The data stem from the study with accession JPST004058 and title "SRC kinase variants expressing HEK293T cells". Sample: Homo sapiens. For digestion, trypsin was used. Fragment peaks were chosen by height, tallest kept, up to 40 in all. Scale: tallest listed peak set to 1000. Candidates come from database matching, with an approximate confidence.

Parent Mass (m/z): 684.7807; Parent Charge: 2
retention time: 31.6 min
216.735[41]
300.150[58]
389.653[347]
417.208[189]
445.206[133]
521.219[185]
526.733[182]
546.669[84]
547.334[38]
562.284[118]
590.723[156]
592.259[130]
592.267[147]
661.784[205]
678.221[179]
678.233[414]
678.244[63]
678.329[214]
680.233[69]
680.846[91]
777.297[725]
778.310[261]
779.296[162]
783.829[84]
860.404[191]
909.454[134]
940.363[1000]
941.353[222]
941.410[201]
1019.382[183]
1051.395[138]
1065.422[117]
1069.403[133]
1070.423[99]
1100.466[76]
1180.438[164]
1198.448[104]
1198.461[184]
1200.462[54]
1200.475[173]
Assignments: 678.233: y4, 777.297: y5 +V, 940.363: y6 +Y, 1069.403: y7 +E, 1198.448: y8 +E, 300.150: b3 +AVE, 592.259: b5 +EY, 1051.395: y7-H2O, 1180.438: y8-H2O, 590.723: y8-H2O^2+, 521.219: int(VEEY)
Candidate: AVEEYVY(ph)EMR
How sure: firm
Precursor mass error: -0.0 ppm
Bonds covered: 5 of 9
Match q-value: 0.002
Source protein: Heat shock 70 kDa protein 4 (HSPA4, P34932)
Residues: 620-629
Cleavage: one end was not made by the enzyme
Order not shown by the fragments: A1-V2, Y7-R10